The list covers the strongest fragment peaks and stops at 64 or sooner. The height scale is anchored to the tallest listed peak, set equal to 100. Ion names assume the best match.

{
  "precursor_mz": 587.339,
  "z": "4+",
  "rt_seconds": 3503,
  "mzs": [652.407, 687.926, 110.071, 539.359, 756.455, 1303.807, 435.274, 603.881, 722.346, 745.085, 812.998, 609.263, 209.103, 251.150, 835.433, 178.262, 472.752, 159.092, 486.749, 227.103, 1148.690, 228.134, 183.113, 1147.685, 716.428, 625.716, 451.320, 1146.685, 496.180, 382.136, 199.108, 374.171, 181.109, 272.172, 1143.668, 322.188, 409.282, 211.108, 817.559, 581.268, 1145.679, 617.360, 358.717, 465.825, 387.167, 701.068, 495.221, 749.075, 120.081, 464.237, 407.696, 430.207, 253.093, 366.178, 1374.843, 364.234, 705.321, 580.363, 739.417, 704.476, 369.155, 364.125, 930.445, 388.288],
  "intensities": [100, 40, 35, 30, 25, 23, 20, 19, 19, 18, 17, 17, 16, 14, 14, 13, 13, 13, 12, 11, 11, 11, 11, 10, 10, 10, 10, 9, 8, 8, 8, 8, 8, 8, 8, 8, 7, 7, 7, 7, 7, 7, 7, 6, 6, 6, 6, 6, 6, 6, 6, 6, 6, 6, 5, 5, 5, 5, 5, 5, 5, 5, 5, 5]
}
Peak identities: immonium H (110.071); immonium F (120.081); internal HA-CO (181.109); internal PE-CO (199.108); internal HA (209.103); b2-NH3 (211.108); internal PE (227.103); b2 (228.134); internal HL (251.150); internal DH (253.093); y2 (272.172); internal LHA (322.188); internal EDH-H2O (364.125); internal HLL (364.234); internal DHL (366.178); internal PEF (374.171); internal EDH (382.136); y4++ (409.282); y8+++ (435.274); y5++ (465.825); b8++ (486.749); internal EDHL (495.221); internal NEDH (496.180); y6++ (539.359); a5 (581.268); y7++ (603.881); b5 (609.263); y13+++ (625.716); y8++ (652.407); y9++ (687.926); y3 (704.476); b6-NH3 (705.321); b6 (722.346); y16+++ (745.085); y10++ (756.455); y11++ (812.998); y4 (817.559); b7 (835.433); y8 (1303.807); y9 (1374.843)
Possible identities: {"LNEDHLLHAPEFIIK[TMTpro]PR": "firm"}
Modifications: a TMTpro tag on K15; Chemical formula: C102[13C]7H173N27[15N]2O28; Protein: Myomesin-1 (Myom1, Q62234); Protein positions: 249-265; Measured neutral mass: 2345.327 Da

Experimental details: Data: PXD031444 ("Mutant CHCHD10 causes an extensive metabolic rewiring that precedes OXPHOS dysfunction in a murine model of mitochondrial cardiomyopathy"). The specimen is from Mus musculus. Conditions of this sample: material: heart. The protein sample was treated with trypsin for digestion. Fragmentation was carried out by HCD, with Orbitrap Fusion Lumos as the instrument.